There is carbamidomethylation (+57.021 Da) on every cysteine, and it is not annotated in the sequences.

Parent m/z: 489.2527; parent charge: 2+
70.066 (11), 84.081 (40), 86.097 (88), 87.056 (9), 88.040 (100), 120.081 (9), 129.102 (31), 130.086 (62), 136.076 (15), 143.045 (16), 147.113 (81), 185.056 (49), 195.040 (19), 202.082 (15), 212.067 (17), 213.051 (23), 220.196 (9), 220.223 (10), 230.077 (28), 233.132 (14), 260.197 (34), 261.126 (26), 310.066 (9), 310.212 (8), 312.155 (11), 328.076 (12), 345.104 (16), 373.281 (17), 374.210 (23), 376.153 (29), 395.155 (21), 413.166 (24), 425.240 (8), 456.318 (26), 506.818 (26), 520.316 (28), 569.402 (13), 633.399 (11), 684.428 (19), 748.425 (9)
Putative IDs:
  DNDIM[Oxidation]LIK 99%
Mods: oxidation on M5; Elemental formula: C41H72N10O15S; Monoisotopic mass: 976.4899 Da; Intensity explained: 76%; Bond coverage: 6 of 7; Protein match: Trypsin (P00761); Protein's organism: Sus scrofa; Precursor neutral mass: 976.491 Da
Ions assigned: 147.113: y1, 260.197: y2, 373.281: y3, 520.316: y4, 633.399: y5, 748.425: y6, 230.077: b2, 345.104: b3, 129.102: y1-H2O, 130.086: y1-NH3, 456.318: y4-CH4SO, 569.402: y5-CH4SO, 684.428: y6-CH4SO, 212.067: b2-H2O, 213.051: b2-NH3, 328.076: b3-NH3, 88.040: a1, 202.082: a2, 233.132: int(IM[Oxidation]-CO), 261.126: int(IM[Oxidation]), 374.210: int(IM[Oxidation]L), 376.153: int(DIM[Oxidation]), 84.081: immonium K-NH3, 86.097: immonium L/I, 87.056: immonium N

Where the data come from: Proteins were cut into peptides with trypsin. Instrument: Q Exactive HF (fragmentation by HCD).